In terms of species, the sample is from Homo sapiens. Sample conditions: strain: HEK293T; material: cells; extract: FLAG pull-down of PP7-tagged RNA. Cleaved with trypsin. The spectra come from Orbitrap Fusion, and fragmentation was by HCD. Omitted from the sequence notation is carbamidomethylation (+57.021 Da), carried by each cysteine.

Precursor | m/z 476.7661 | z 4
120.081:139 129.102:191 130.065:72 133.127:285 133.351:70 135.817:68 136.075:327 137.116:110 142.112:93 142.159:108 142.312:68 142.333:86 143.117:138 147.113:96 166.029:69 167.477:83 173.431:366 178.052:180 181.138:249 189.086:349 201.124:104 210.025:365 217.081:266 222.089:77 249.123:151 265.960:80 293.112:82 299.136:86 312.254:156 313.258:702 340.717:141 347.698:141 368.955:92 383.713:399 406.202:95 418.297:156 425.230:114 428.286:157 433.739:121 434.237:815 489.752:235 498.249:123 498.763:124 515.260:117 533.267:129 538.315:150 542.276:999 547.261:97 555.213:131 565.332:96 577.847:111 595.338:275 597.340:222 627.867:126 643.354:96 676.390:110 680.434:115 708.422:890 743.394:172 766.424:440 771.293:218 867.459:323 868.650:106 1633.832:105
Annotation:
immonium Y	136.075
a2	143.117
y1	181.138
internal SE-CO	189.086
internal IS	201.124
internal SE	217.081
internal YE	293.112
y2	313.258
y7++	383.713
y8-H2O++	425.230
y3	428.286
y8++	434.237
y9-H2O++	489.752
y9++	498.763
y10-H2O++	533.267
internal LK[+4.0251]YE	538.315
y10++	542.276
b5	595.338
b6	708.422
y7	766.424
y8	867.459
Plausible peptides:
- GLK[+4.0251]YELISETGGSHDK[+4.0251]R[+6.0201], 99%
Modified residues: a SILAC label on K3, a SILAC label on K16 and a heavy SILAC label on R17
Calculated monoisotopic mass: 1903.0346 Da
Matched intensity: 56%
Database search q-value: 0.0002
Neutral mass: 1903.035 Da
Order not shown by the fragments: G1-E5, G11-H14